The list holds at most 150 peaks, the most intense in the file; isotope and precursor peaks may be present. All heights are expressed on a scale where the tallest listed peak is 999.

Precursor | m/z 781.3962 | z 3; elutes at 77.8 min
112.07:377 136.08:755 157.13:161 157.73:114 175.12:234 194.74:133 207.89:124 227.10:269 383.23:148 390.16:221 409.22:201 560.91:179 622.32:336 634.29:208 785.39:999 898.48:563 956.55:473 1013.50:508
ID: LAPEYPFPTALEDLYNVYAR - probable, 90%
Modified residues: none
Precursor mass error: +1.6 ppm
Cleavages seen: 6 of 19
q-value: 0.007
Measured neutral mass: 2341.167 Da
Order not shown by the fragments: L1-E12, N16-V17, Y18-A19
What each peak is: 136.08 -> imm Y, 157.13 -> a2, 175.12 -> y1, 227.10 -> internal-PE, 383.23 -> internal-PTAL, 390.16 -> internal-PEY, 409.22 -> y3, 622.32 -> y5, 785.39 -> y6, 898.48 -> y7, 1013.50 -> y8

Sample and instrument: Sample details: organism: Treponema pedis; material: cell pellet. The proteins were cleaved with trypsin. Instrument used: Q Exactive.